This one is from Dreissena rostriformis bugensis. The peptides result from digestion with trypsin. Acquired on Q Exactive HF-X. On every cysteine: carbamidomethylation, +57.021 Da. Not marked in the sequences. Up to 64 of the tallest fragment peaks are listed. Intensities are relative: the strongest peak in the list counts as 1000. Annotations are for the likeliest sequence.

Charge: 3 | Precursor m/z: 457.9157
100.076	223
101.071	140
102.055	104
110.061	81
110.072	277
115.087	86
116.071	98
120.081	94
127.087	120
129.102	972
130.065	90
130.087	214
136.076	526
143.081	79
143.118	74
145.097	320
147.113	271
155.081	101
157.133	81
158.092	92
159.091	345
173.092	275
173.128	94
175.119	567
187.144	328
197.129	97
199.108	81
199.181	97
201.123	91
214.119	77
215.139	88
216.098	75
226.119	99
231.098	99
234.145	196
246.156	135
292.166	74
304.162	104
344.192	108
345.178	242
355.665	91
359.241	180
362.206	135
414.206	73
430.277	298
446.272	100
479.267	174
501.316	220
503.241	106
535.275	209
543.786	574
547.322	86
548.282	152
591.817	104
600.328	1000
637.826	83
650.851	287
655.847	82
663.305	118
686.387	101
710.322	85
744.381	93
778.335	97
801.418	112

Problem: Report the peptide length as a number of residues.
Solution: The peptide is 13 residues long.

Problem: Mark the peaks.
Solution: 175.119: y(1)+ +R | 359.241: y(3)+ +AL | 430.277: y(4)+ +A | 501.316: y(5)+ +A | 686.387: y(7)+ +GQ | 801.418: y(8)+ +D | 479.267: y(9)++ +R | 543.786: y(10)++ +E | 600.328: y(11)++ +I | 650.851: y(12)++ +T | 173.092: b(2)+ +AT | 158.092: y(1)-NH3+ | 535.275: y(10)-NH3++ | 591.817: y(11)-NH3++ | 155.081: b(2)-H2O+ | 145.097: a(2)+ | 214.119: int AAA | 101.071: imm. Q | 102.055: imm. E

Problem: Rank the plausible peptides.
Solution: ATIERDGQAAALR (99%)

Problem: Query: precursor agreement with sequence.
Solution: The m/z should be 457.9162 in theory, so the error is -1.0 ppm.

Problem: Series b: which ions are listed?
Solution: b2.

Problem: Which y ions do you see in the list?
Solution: y1, y3, y4, y5, y7, y8, y9, y10, y11 and y12.